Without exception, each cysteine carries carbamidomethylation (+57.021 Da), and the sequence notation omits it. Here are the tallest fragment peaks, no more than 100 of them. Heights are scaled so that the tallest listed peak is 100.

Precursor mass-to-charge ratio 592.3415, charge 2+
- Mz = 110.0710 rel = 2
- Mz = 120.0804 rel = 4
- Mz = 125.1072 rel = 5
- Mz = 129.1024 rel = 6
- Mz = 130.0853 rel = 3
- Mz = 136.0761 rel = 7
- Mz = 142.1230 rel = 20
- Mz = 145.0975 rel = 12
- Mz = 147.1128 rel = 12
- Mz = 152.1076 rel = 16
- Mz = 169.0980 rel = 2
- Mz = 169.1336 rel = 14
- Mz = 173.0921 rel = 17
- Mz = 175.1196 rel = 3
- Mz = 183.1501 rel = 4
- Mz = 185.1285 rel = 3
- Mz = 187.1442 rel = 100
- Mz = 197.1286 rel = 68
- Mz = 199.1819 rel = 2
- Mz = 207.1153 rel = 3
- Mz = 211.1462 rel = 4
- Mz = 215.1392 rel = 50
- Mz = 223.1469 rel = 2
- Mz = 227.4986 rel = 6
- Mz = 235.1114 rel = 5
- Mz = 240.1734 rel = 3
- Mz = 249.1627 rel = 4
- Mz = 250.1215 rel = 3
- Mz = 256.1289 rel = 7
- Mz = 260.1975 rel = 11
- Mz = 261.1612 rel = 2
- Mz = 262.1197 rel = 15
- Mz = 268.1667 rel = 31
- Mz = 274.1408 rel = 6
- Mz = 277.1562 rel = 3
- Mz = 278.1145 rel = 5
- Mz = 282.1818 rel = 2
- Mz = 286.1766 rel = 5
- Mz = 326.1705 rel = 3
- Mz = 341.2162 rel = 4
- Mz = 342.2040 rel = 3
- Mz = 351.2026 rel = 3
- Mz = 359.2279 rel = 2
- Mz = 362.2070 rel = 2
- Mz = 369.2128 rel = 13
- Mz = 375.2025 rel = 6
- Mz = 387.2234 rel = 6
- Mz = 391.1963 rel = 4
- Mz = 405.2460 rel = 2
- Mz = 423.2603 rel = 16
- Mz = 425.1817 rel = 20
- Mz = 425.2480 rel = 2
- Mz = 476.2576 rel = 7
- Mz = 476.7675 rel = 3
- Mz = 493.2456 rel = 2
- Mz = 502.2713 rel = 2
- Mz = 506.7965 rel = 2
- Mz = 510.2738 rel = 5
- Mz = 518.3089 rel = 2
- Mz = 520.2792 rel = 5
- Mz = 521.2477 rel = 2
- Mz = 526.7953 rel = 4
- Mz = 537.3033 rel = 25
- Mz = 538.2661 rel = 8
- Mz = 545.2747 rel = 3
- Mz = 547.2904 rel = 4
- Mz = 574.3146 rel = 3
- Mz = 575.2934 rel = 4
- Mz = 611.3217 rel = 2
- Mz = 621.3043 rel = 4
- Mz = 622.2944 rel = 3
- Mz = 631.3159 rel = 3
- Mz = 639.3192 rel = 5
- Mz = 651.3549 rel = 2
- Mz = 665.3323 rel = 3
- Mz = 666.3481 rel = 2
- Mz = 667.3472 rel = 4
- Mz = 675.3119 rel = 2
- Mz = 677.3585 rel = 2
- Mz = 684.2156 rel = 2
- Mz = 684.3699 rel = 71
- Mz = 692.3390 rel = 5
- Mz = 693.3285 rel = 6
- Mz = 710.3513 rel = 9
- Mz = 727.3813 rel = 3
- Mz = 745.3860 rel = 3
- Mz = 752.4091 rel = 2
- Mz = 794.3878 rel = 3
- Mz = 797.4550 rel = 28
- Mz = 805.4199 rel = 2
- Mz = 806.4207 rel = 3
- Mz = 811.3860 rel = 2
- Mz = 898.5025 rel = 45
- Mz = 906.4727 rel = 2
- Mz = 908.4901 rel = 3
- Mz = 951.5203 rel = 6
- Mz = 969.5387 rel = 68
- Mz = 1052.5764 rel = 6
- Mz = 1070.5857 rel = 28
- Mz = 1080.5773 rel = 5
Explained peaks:
imm F	120.08
y1-H2O	129.10
y1-NH3	130.09
imm Y	136.08
TA-CO internal	145.10
y1	147.11
TA internal	173.09
a2	187.14
b2-H2O	197.13
b2	215.14
TAT-H2O internal	256.13
y2	260.20
IF internal	261.16
FN internal	262.12
b3-H2O	268.17
TAT internal	274.14
YL internal	277.16
NY internal	278.11
b3	286.18
a4	359.23
TIF internal	362.21
b4-H2O	369.21
IFN internal	375.20
b4	387.22
NYL internal	391.20
y3	423.26
FNY internal	425.18
y4-NH3	520.28
y9-H2O++	526.80
y4	537.30
IFNY internal	538.27
y5-NH3	667.35
y5	684.37
y6	797.46
y7	898.50
b8-H2O	906.47
y8	969.54
y9-H2O	1052.58
y9	1070.59
Top candidate: LTATIFNYLK
Assignment confidence: 0.99
Chemical formula: C57H90N12O15
Calculated mass: 1182.6649 Da
Intensity explained: 75%
Bonds covered: 9 of 9
Source protein: Alpha-2-macroglobulin like 1 (A2ML1, F1MB32)
Organism: Bos taurus
Neutral mass: 1182.668 Da
Order not fixed by the main ion series: none

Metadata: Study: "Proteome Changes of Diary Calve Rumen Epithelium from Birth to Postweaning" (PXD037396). Taxonomy: Bos taurus. Protease for the digest: trypsin. MS/MS on Q Exactive HF, fragmentation by HCD.